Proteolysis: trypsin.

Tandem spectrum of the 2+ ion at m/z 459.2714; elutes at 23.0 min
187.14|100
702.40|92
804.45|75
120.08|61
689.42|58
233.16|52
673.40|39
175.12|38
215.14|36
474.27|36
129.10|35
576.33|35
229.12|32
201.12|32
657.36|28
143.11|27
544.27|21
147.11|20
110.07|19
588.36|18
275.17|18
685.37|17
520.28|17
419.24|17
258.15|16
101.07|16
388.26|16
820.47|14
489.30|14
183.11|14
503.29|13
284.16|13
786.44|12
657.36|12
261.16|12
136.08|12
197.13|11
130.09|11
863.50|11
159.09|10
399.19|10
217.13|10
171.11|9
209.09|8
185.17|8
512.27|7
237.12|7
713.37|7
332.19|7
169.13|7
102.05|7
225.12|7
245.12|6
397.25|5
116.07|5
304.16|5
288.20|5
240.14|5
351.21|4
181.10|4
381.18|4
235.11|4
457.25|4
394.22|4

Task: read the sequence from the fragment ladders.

Precursor at m/z 459.2714 and 2+, hence neutral mass 916.528 Da.

y series read C-terminus first; origin at water plus a proton (19.018):
y1 147.11: +128.09 = K
y2 275.17: +128.06 = Q
y3 388.26: +113.09 = L/I
y4 489.30: +101.04 = T
y5 576.33: +87.03 = S
y6 689.42: +113.09 = L/I
y7 804.45: +115.03 = D
Whole peptide (MH+) minus the last y ion: 113.09 = L/I

The peptide matched here is IDLSTLQK; its mass is calculated as 916.523 Da. Telling L from I takes more than these masses.

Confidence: firm
Ion assignments: immonium Q = 101.07, y1 = 147.11, a2 = 201.12, b2 = 229.12, y2-17 = 258.15, y2 = 275.17, y3 = 388.26, y7-17(2+) = 394.22, y4 = 489.30, b5-18 = 512.27, y5 = 576.33, y6 = 689.42, y7-18 = 786.44, y7 = 804.45